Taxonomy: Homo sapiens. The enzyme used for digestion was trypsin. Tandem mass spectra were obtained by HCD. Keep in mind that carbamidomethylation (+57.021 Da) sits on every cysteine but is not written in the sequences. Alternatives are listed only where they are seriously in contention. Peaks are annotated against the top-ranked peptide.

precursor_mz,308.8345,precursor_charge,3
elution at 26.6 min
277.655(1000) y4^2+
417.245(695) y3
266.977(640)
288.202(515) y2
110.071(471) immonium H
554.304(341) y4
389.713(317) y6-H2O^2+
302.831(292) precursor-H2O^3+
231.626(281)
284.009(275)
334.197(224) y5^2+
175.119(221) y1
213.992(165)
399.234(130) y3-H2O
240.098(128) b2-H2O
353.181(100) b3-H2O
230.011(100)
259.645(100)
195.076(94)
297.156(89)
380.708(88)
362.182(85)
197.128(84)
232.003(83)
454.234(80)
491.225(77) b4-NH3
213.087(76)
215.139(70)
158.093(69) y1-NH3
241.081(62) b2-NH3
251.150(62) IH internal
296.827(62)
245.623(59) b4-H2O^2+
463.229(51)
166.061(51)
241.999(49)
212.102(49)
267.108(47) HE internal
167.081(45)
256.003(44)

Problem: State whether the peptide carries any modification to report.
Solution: No, none to report.

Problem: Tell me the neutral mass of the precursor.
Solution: Using (m/z − 1.00728) × 3, the mass is 923.482 Da.

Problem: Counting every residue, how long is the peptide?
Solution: A total of 7 residues.

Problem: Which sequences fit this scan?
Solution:
1. QEIHELR 99%

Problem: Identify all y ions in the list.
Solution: y1, y2, y3, y4 and y5.

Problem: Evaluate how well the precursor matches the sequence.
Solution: The calculated m/z is 308.8348, so the error is -0.9 ppm.

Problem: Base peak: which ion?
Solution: What appears at m/z 277.655 is y4^2+, namely the last 4 residues (HELR), charge 2+.

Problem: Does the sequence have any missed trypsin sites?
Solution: There are none.